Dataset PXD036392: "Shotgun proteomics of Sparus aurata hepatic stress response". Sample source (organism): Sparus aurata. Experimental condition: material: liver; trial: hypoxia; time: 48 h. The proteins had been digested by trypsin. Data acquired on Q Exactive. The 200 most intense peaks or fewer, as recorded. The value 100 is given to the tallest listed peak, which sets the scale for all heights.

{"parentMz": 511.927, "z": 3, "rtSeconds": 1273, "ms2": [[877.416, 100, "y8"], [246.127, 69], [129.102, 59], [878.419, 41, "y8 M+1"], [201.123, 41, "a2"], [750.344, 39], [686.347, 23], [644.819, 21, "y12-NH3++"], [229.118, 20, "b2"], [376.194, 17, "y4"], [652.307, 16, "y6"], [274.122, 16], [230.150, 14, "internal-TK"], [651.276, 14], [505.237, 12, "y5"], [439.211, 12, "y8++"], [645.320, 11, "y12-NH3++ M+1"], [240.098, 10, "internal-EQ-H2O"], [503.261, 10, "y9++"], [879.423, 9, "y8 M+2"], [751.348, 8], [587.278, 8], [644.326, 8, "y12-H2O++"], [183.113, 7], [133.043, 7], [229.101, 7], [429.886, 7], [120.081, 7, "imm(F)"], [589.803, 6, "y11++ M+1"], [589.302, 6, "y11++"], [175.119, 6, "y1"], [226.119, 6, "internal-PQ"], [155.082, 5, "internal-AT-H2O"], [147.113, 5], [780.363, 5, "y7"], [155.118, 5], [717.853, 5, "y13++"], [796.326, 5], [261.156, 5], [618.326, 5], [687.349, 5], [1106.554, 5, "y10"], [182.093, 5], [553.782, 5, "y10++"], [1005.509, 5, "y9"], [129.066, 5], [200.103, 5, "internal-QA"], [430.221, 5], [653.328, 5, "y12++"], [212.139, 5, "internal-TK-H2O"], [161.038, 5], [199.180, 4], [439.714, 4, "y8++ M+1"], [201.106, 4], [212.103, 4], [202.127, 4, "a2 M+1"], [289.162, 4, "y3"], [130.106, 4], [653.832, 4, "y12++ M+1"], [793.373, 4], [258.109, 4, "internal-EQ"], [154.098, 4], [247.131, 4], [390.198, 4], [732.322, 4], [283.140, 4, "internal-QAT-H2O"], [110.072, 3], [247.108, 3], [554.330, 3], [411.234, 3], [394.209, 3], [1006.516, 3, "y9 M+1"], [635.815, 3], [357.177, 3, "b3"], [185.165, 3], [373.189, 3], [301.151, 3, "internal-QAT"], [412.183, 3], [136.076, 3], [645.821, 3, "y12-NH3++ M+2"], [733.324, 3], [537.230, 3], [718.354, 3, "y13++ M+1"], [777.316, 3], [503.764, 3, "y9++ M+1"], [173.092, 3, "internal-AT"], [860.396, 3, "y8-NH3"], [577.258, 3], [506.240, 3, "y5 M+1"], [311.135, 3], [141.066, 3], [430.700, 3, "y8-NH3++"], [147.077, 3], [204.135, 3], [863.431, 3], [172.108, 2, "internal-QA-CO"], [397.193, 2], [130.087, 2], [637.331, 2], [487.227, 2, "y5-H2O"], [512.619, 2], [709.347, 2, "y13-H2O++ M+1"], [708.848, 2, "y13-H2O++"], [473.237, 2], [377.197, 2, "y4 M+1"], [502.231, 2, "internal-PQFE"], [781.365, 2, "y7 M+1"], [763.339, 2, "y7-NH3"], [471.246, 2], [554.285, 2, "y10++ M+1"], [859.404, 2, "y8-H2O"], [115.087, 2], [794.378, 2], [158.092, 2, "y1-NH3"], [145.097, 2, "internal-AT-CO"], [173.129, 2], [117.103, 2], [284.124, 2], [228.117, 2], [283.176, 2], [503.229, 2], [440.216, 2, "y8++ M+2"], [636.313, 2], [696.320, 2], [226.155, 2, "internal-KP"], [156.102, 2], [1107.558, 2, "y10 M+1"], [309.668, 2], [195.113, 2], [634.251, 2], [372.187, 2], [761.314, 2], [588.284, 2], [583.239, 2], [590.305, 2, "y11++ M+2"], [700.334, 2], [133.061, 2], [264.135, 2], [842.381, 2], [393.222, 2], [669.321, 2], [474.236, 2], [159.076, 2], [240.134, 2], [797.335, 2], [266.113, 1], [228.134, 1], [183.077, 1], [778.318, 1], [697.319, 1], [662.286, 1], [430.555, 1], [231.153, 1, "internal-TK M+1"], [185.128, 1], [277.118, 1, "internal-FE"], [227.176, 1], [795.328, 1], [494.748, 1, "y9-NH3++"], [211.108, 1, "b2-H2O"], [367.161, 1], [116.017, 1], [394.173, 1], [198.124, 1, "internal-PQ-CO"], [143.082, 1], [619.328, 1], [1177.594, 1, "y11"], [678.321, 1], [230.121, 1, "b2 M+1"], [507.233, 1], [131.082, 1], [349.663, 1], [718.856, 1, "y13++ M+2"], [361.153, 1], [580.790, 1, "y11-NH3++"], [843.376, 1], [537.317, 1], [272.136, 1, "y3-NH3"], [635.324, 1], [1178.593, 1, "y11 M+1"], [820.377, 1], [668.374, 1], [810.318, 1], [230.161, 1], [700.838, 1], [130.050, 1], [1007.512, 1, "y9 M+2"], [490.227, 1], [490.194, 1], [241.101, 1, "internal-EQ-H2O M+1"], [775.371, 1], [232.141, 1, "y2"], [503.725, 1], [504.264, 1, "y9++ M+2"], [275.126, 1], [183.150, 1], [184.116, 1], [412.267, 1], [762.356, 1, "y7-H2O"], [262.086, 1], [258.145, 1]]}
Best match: VEQATKPQFESGGR [secure]
PTMs: none | Elemental formula: C65H104N20O23 | Share of listed intensity explained: 50% | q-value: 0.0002 | Source protein: RNA binding motif protein X-linked (rbmx, A0A671UZJ1) | Organism: Sparus aurata | Observed mass: 1532.759 Da | Residues the ladder does not order: none
Probable co-eluting peptide: C[+57.0215]IVNM[+15.9949]EGGK (2+, m/z 512.23): 147.113 = y1 | 204.135 = y2 | 261.156 = y3 | 274.122 = b2 | 373.189 = b3 | 390.198 = y4 | 537.230 = y5 | 651.276 = y6 | 750.344 = y7 | 863.431 = y8